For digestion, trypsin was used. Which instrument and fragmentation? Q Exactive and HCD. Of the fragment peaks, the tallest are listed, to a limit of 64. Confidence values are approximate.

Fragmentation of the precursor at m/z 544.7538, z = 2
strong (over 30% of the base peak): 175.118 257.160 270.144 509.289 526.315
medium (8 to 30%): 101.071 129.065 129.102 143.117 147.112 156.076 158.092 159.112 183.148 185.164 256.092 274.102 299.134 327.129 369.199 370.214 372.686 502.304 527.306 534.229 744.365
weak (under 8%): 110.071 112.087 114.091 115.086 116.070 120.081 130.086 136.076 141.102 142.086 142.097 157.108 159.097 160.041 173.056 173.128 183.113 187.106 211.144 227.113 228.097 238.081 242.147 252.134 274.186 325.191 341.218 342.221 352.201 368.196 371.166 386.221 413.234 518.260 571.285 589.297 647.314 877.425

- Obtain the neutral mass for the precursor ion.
  1087.493 Da, where the mass equals 2 times (m/z − 1.00728).

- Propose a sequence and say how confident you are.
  {"DGTAPIYGSAH": "99%"}

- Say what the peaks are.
  256.092 b3-H2O | 744.365 y7 | 372.686 y7++ | 534.229 y5 | 274.102 b3 | 156.076 y1 | 327.129 b4-H2O | 371.166 y4 | 136.076 imm(Y) | 110.071 imm(H) | 647.314 y6 | 227.113 y2 | 173.056 b2

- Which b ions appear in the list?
  b2 and b3.

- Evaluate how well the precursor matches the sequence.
  By calculation the m/z is 544.7540, which means an error of -0.4 ppm.